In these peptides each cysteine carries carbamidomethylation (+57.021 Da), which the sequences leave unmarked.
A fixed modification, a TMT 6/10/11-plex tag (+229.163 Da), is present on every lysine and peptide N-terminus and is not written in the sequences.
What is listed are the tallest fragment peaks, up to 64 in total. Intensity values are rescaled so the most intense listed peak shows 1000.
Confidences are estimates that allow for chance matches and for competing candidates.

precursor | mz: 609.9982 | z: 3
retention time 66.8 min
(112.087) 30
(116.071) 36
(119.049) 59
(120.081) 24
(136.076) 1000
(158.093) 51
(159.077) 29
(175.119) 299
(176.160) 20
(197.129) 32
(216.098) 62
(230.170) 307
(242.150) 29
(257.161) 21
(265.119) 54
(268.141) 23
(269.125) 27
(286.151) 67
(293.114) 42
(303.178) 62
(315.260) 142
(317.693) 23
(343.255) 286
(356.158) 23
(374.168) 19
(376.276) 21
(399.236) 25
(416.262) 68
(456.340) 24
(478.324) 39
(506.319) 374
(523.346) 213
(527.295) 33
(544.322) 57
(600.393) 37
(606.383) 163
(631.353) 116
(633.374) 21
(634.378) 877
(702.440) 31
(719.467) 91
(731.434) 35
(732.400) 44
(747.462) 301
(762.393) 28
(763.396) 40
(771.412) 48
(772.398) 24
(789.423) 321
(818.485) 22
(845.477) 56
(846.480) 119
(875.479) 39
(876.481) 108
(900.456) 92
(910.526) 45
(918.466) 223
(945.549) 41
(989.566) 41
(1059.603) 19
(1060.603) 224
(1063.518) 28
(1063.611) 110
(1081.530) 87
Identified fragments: 175.12 is y1 +R, 303.18 is y2 +Q, 416.26 is y3 +I, 544.32 is y4 +Q, 631.35 is y5 +S, 732.40 is y6 +T, 789.42 is y7 +G, 918.47 is y8 +E, 1081.53 is y9 +Y, 343.26 is b1 +I, 506.32 is b2 +Y, 634.38 is b3 +Q, 747.46 is b4 +I, 910.53 is b5 +Y, 158.09 is y1-NH3, 286.15 is y2-NH3, 399.24 is y3-NH3, 527.30 is y4-NH3, 771.41 is y7-H2O, 772.40 is y7-NH3, 900.46 is y8-H2O, 1063.52 is y9-H2O, 315.26 is a1, 478.32 is a2, 606.38 is a3, 719.47 is a4, 159.08 is internal-GT, 216.10 is internal-SQ, 242.15 is internal-QI, 265.12 is internal-YE-CO, 293.11 is internal-YE, 374.17 is internal-GTSQ, 112.09 is Imm-R-NH3, 136.08 is Imm-Y, 230.17 is intact tag
Call: IYQIYEGTSQIQR
Confidence in the match: 0.99
Formula: C79[13C]4H131N20[15N]O25; Explained intensity: 78%; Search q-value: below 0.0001; Source protein: Medium-chain specific acyl-CoA dehydrogenase, mitochondrial (Mcad, Q9VSA3); Residues whose order the peaks leave open: none

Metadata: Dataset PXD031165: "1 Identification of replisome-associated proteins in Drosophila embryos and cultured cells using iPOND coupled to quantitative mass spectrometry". Biological source: Drosophila melanogaster. Experimental condition: extract: iPOND streptavidin pull-down of EdU-labelled nascent chromatin; multiplexed conditions: EdU pulse and thymidine chase replicates. The enzyme used for digestion was trypsin. Fragmentation technique: HCD.